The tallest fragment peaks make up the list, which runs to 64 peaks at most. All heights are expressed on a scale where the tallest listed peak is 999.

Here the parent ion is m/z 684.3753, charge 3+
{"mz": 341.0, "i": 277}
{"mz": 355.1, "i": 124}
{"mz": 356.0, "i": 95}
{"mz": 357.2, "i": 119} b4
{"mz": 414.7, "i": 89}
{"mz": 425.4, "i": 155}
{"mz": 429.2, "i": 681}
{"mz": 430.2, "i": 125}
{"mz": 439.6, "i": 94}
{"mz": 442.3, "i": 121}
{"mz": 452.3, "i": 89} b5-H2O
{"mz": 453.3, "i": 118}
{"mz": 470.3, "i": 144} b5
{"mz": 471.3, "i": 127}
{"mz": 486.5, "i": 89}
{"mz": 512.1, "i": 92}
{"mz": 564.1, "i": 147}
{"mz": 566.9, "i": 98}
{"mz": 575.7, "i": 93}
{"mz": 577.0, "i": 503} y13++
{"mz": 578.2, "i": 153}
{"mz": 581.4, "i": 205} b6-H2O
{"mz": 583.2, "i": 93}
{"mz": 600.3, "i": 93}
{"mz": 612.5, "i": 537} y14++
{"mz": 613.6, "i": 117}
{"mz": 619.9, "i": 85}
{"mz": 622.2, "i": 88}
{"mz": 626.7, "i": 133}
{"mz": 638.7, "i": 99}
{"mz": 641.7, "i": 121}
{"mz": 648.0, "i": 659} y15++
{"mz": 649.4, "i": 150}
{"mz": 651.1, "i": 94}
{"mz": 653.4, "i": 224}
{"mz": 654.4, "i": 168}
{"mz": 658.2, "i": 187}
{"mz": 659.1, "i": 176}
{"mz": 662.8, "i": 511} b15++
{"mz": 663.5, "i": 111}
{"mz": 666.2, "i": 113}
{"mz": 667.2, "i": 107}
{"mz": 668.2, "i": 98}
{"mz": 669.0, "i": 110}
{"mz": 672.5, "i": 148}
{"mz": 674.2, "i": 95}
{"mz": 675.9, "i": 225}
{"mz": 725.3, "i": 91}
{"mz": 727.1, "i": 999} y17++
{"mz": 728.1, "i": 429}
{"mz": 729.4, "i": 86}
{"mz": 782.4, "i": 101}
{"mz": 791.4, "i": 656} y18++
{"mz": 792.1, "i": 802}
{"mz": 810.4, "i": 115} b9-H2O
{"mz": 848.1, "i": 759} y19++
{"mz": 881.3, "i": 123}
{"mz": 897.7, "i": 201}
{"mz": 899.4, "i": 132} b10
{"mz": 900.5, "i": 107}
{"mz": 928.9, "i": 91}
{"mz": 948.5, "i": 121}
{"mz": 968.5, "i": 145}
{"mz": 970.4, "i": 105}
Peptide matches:
1. VGSILESAAAPAAGKPAAEGGAR (90%)
Elemental formula: C87H147N27O30 | Theoretical neutral mass: 2050.0807 Da | Precursor error: +11.4 ppm | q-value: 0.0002 | Precursor neutral mass: 2050.104 Da | Residues the ladder does not order: V1-I4, S7-A8, P11-K15, P16-R23

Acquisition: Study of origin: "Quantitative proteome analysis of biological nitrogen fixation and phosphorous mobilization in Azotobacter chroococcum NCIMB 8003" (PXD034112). Label-free quantitative proteomics of the free-living diazotroph Azotobacter chroococcum grown under nitrogen-fixing (diazotrophic) and/or phosphorus-mobilizing conditions. Cells were sampled at matched growth and consumption rates to compare proteome changes between conditions. The dataset was later reanalysed to test how statistical methods affect functional enrichment. The digestion used trypsin. Fragment spectra were generated by CID and measured on Orbitrap Fusion. Fragment masses are of low resolution, good to about 0.5 m/z.